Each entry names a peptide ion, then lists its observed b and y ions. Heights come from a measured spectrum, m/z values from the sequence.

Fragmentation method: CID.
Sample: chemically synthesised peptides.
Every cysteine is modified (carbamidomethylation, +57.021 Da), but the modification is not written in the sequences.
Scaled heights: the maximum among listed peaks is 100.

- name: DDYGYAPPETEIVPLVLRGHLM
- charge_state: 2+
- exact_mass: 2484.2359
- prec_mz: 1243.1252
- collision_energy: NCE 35
#1 (613.324, 2) <y5>
#2 (614.209, 2) <b5>
#3 (685.246, 3) <b6>
#4 (726.408, 4) <y6>
#5 (825.476, 3) <y7>
#6 (852.479, 2) <y15²⁺>
#7 (901.006, 100) <y16²⁺>
#8 (936.524, 8) <y17²⁺>
#9 (1018.056, 1) <y18²⁺>
#10 (1035.613, 52) <y9>
#11 (1046.567, 2) <y19²⁺>
#12 (1109.442, 1) <b10>
#13 (1112.058, 2) <b20²⁺>
#14 (1128.098, 16) <y20²⁺>
#15 (1134.682, 12) <y10>
#16 (1168.600, 8) <b21²⁺>
#17 (1185.612, 6) <y21²⁺>
#18 (1247.766, 3) <y11>
#19 (1351.569, 1) <b12>
#20 (1376.808, 4) <y12>
#21 (1450.637, 5) <b13>
#22 (1477.856, 4) <y13>
#23 (1606.899, 1) <y14>
#24 (1703.951, 5) <y15>
#25 (1801.004, 19) <y16>
#26 (1872.041, 2) <y17>
#27 (1872.927, 2) <b17>

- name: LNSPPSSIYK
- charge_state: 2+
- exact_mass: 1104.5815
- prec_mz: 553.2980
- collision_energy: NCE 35
#1 (228.134, 57) <b2>
#2 (310.176, 6) <y2>
#3 (315.166, 31) <b3>
#4 (396.219, 18) <y7²⁺>
#5 (439.735, 19) <y8²⁺>
#6 (496.756, 8) <y9²⁺>
#7 (510.292, 4) <y4>
#8 (597.324, 4) <y5>
#9 (694.377, 23) <y6>
#10 (791.430, 82) <y7>
#11 (796.420, 3) <b8>
#12 (878.462, 100) <y8>
#13 (959.483, 5) <b9>
#14 (992.505, 3) <y9>

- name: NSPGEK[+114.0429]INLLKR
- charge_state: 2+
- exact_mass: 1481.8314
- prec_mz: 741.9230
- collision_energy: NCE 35
#1 (303.214, 2) <y2>
#2 (416.298, 2) <y3>
#3 (499.827, 1) <y7²⁺>
#4 (529.382, 2) <y4>
#5 (564.348, 1) <y8²⁺>
#6 (592.859, 2) <y9²⁺>
#7 (641.385, 100) <y10²⁺>
#8 (643.425, 6) <y5>
#9 (684.902, 11) <y11²⁺>
#10 (727.337, 2) <b6>
#11 (756.509, 3) <y6>
#12 (998.647, 4) <y7>
#13 (1184.711, 2) <y9>
#14 (1281.764, 3) <y10>
#15 (1308.727, 1) <b11>